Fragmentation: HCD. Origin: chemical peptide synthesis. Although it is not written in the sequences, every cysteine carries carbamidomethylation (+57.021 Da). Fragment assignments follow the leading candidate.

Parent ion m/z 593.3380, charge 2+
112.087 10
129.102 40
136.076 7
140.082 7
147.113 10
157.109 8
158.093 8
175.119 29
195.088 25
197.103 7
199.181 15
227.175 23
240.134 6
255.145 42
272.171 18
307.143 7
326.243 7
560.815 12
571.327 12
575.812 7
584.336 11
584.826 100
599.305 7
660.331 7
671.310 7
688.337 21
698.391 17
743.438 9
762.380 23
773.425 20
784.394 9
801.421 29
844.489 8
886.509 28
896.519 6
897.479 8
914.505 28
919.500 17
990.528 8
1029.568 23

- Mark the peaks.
  175.119 y1; 272.171 y2; 743.438 y7; 844.489 y8; 1029.568 y10; 688.337 b7; 801.421 b8; 914.505 b9; 157.109 y1-H2O; 158.093 y1-NH3; 255.145 y2-NH3; 197.103 b2-NH3; 671.310 b7-NH3; 784.394 b8-NH3; 897.479 b9-NH3; 773.425 a8; 886.509 a9; 584.336 p-H2O^2; 584.826 p-NH3^2; 199.181 internal-IL-CO; 227.175 internal-IL; 112.087 immonium R-NH3

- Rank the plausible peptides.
  RGQTSASILPR (0.99)

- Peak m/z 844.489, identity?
  mz=844.489; ion=y8; description=the last 8 residues (TSASILPR), charge 1+

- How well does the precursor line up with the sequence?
  Calculated m/z 593.3386 implies an error of -0.9 ppm.

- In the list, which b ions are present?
  b7, b8 and b9.

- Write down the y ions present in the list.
  y1, y2, y7, y8 and y10.